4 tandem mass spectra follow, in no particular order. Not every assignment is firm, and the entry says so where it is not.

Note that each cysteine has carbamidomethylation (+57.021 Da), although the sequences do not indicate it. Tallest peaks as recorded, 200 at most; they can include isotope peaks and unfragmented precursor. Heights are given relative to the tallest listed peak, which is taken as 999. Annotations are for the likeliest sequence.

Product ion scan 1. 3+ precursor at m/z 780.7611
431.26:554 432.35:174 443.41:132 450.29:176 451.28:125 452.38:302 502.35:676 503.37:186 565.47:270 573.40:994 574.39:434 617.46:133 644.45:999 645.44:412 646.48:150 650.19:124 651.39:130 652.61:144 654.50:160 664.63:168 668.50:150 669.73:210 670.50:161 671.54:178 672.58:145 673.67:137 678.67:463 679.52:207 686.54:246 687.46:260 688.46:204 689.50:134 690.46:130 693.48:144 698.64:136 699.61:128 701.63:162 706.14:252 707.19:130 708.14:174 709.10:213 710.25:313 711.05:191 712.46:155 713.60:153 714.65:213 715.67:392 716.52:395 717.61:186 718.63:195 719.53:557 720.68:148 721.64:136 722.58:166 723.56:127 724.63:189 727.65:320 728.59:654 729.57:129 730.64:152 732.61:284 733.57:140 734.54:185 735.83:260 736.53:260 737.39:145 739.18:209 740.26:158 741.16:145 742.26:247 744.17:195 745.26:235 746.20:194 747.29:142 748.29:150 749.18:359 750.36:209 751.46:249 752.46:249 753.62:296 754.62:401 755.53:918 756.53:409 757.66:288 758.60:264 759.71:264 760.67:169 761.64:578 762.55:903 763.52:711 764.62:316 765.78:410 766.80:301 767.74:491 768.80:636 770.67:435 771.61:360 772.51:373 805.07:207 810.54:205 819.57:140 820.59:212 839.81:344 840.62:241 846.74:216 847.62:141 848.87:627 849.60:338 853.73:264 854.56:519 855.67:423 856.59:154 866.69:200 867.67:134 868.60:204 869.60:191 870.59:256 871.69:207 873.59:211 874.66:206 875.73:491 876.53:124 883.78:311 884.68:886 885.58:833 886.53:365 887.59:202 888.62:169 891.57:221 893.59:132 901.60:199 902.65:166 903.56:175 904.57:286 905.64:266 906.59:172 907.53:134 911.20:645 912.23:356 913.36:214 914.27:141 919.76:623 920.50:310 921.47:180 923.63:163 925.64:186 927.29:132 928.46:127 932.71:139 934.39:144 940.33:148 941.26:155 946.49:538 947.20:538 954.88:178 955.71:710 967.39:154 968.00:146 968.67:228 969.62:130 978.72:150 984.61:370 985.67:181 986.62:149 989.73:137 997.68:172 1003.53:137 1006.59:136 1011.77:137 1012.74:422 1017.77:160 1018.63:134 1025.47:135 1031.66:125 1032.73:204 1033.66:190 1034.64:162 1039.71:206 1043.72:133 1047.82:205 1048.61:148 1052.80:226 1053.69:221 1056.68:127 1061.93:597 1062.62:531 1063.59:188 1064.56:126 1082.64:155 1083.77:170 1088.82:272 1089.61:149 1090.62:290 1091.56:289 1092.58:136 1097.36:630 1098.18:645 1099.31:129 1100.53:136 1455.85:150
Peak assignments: 431.26 [y4], 432.35 [y4+i], 452.38 [b4], 502.35 [y5], 503.37 [y5+i], 565.47 [b5], 573.40 [y6], 574.39 [y6+i], 644.45 [y7], 645.44 [y7+i], 728.59 [b15^2], 772.51 [y8], 810.54 [b8], 848.87 [b17^2], 884.68 [b18^2], 885.58 [y9], 886.53 [y9+i], 925.64 [b9], 955.71 [b20^2], 984.61 [y10], 985.67 [y10+i], 1012.74 [b21^2], 1455.85 [b15]
Peptide matches:
1. KPLIISGTN(deam)AGSSEVIQAAANVAK (fairly high)

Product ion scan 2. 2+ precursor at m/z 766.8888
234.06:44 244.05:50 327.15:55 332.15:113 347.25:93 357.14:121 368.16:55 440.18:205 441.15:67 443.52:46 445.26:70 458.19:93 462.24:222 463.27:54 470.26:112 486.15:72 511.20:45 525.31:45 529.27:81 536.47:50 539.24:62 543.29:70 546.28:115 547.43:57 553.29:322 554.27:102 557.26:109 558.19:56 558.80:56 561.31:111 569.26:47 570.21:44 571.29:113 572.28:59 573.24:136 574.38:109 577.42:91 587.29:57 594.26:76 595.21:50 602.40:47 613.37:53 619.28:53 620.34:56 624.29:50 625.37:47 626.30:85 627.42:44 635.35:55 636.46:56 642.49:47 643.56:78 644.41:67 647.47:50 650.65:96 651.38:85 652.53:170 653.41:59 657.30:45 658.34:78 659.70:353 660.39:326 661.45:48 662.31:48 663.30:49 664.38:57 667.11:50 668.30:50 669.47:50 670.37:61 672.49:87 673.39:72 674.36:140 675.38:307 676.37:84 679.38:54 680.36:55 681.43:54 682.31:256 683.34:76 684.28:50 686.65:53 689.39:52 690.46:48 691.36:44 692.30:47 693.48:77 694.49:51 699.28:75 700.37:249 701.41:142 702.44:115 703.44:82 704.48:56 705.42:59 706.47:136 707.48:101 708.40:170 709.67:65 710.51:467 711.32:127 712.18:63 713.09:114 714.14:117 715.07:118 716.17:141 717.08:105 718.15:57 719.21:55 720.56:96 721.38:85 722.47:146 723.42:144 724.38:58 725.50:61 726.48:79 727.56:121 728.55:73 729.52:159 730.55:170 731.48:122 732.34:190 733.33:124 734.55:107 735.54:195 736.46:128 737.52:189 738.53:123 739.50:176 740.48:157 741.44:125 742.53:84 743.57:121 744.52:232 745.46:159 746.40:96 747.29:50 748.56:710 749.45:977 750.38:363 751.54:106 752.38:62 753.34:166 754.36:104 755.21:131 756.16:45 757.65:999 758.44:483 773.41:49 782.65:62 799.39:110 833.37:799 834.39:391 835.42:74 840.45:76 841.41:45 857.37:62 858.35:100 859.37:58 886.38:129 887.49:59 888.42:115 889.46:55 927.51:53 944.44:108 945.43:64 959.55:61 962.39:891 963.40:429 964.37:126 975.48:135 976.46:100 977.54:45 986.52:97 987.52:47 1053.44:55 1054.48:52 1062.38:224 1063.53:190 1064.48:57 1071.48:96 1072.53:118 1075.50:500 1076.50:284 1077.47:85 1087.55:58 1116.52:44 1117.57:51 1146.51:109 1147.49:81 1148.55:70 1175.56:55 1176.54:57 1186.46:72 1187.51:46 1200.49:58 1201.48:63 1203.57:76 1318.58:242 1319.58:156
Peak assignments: 234.06 [y2], 347.25 [y3], 440.18 [b5-H2O], 458.19 [b5], 462.24 [y4], 463.27 [y4+i], 553.29 [b6-H2O], 561.31 [y5], 571.29 [b6], 657.30 [y6-H2O], 659.70 [y13^2], 675.38 [y6], 676.37 [y6+i], 682.31 [b7-H2O], 700.37 [b7], 701.41 [b7+i], 710.51 [y14^2], 753.34 [b8-H2O], 754.36 [b8-H2O+i], 757.65 [prec-H2O^2], 833.37 [y8], 834.39 [y8+i], 840.45 [b9-H2O], 858.35 [b9], 859.37 [b9+i], 944.44 [y9-H2O or a10], 962.39 [y9], 963.40 [y9+i], 1053.44 [b11-H2O], 1071.48 [b11], 1075.50 [y10], 1076.50 [y10+i], 1146.51 [y11], 1147.49 [y11+i], 1186.46 [b12], 1187.51 [b12+i], 1203.57 [y12], 1318.58 [y13], 1319.58 [y13+i]
Peptide matches:
1. LTN(deam)GALEASNVDLSK (fairly high)

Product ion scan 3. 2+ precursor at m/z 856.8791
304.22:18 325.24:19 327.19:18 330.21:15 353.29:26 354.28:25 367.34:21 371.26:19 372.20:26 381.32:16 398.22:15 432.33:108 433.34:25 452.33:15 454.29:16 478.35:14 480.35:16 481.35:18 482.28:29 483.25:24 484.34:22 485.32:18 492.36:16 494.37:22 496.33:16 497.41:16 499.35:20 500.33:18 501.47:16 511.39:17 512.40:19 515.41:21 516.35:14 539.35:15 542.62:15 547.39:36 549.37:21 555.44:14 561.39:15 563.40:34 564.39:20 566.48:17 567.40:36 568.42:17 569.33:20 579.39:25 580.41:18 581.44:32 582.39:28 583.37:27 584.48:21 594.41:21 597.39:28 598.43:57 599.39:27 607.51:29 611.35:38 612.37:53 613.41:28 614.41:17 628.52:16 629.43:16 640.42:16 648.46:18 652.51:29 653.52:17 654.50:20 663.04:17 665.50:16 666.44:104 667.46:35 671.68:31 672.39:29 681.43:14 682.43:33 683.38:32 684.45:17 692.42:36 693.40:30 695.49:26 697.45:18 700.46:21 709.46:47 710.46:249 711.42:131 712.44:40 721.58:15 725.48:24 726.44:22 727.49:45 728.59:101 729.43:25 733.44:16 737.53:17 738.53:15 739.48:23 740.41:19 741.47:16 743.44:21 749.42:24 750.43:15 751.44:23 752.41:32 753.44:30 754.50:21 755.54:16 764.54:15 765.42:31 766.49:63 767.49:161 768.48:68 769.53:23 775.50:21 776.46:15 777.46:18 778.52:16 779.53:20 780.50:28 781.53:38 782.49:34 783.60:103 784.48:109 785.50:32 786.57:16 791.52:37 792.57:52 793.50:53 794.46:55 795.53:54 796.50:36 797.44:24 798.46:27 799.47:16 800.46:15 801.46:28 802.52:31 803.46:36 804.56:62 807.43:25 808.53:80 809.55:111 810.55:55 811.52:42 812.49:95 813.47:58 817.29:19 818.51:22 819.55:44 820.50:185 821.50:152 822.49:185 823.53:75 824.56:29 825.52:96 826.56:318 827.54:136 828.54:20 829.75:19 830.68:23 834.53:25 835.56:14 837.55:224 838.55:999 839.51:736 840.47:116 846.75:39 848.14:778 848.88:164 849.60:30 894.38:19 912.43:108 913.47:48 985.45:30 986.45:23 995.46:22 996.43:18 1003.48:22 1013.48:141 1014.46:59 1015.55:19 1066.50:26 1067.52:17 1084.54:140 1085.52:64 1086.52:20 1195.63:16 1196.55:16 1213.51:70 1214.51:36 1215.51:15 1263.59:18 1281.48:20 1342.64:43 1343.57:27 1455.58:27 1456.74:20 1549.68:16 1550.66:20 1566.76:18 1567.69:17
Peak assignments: 353.29 [b3-H2O], 432.33 [y3], 433.34 [y3+i], 482.28 [b4-H2O], 547.39 [y4], 611.35 [b5-H2O], 612.37 [b5-NH3], 613.41 [b5-NH3+i], 672.39 [a6], 682.43 [b6-H2O], 692.42 [y5-H2O], 700.46 [b6], 710.46 [y5], 711.42 [y5+i], 728.59 [y12^2], 801.46 [b7], 807.43 [y6-H2O], 825.52 [y6], 848.14 [prec-H2O^2], 912.43 [y7], 913.47 [y7+i], 985.45 [b9-H2O], 995.46 [y8-H2O], 996.43 [y8-H2O+i], 1003.48 [b9], 1013.48 [y8], 1014.46 [y8+i], 1066.50 [y9-H2O], 1084.54 [y9], 1085.52 [y9+i], 1213.51 [y10], 1214.51 [y10+i], 1281.48 [b11], 1342.64 [y11], 1343.57 [y11+i]
Peptide matches:
1. QQ(deam)IEEATSDYDREK (fairly high)
2. Q(deam)QIEEATSDYDREK (very low)
Same sequence; the site is what is uncertain.

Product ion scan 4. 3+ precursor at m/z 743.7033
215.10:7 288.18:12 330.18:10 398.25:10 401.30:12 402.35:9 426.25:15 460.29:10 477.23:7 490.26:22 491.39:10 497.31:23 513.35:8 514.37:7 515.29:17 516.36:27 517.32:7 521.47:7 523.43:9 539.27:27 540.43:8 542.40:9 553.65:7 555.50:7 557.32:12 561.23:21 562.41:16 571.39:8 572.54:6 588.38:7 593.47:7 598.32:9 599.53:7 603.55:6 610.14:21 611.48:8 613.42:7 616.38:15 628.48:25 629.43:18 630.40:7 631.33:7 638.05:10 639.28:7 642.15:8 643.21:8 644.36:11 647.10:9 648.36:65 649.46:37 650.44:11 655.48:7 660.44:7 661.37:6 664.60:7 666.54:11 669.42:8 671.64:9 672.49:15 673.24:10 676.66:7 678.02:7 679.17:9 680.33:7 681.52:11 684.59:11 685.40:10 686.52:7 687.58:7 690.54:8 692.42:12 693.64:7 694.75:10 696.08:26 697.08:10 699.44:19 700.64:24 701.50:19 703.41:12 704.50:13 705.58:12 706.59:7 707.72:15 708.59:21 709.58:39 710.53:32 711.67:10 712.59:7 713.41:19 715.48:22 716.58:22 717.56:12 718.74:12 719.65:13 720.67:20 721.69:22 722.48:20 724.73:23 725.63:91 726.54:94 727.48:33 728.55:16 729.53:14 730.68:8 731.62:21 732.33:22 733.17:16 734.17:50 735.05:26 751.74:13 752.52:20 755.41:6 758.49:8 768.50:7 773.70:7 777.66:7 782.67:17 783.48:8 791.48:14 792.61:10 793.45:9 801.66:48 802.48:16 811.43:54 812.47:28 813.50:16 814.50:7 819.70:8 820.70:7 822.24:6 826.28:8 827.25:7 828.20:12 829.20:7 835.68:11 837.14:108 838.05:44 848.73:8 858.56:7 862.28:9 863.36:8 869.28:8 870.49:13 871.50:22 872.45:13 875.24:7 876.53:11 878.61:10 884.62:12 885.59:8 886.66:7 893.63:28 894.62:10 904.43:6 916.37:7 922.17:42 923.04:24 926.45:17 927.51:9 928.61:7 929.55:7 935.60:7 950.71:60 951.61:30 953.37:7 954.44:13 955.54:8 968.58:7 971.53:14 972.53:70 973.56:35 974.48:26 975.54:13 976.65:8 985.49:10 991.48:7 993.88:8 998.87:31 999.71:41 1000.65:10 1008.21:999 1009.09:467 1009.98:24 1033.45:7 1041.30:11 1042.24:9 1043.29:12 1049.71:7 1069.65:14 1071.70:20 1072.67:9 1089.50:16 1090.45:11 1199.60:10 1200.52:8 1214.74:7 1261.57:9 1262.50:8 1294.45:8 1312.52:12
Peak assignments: no assignments
Peptide matches: no peptide assigned

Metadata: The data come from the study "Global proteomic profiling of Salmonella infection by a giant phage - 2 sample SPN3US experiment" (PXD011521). Proteins were proteolysed with trypsin. Analysis was carried out on LTQ Orbitrap Velos. Fragment tolerance: 0.5 m/z.